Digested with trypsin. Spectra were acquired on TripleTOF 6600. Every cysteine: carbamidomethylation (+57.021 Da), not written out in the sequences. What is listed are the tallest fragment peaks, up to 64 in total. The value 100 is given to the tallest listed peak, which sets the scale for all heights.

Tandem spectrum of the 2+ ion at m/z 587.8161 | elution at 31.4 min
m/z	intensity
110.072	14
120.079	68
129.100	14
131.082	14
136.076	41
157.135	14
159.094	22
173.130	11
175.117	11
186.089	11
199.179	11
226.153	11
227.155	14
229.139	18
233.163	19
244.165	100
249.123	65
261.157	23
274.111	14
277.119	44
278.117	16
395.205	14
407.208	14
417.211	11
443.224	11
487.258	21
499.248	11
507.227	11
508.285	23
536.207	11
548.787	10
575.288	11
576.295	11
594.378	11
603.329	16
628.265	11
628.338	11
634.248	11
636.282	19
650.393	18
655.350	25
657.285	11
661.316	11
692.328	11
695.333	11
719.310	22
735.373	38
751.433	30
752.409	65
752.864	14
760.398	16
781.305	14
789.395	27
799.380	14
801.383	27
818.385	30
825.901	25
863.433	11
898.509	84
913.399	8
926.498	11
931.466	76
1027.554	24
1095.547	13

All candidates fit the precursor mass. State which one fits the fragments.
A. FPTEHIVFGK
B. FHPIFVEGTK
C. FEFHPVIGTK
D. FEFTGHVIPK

D, i.e. FEFTGHVIPK.

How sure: 0.99
Peaks accounted for:
244.165 → y2
650.393 → y6
751.433 → y7
898.509 → y8
1027.554 → y9
277.119 → b2
719.310 → b6
818.385 → b7
931.466 → b8
226.153 → y2-H2O
507.227 → b4-H2O
249.123 → a2
395.205 → int. TGHV
110.072 → imm(H)
120.079 → imm(F)